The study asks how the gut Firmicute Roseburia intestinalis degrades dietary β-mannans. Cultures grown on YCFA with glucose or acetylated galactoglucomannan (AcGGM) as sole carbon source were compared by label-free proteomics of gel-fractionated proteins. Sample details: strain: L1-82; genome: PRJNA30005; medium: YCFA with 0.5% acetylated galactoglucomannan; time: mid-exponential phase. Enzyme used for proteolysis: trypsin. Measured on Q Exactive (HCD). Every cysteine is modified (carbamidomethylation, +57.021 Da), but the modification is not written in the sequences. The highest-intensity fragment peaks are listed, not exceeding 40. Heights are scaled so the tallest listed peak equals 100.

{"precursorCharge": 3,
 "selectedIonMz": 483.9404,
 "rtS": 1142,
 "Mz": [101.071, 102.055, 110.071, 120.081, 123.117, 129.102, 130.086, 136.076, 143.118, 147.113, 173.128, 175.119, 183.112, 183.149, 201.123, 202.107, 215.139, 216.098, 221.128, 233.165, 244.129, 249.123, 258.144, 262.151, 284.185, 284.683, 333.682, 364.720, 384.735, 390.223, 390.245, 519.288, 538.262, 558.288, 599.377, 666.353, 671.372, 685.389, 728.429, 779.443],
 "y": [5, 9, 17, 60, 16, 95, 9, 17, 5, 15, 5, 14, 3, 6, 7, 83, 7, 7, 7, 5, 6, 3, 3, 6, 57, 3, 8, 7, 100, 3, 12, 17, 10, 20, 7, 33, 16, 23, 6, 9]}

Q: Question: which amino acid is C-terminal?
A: Lysine [K].

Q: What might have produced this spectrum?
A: KTNVDILFESRK, probability 99%

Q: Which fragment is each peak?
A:
| m/z | ion |
|---|---|
| 129.102 | y1-H2O |
| 120.081 | immonium F |
| 666.353 | y5 |
| 558.288 | b5 |
| 519.288 | y4 |
| 671.372 | b6 |
| 147.113 | y1 |
| 390.245 | y3 |
| 779.443 | y6 |
| 102.055 | immonium E |
| 130.086 | y1-NH3 |
| 333.682 | y5++ |
| 390.223 | y6++ |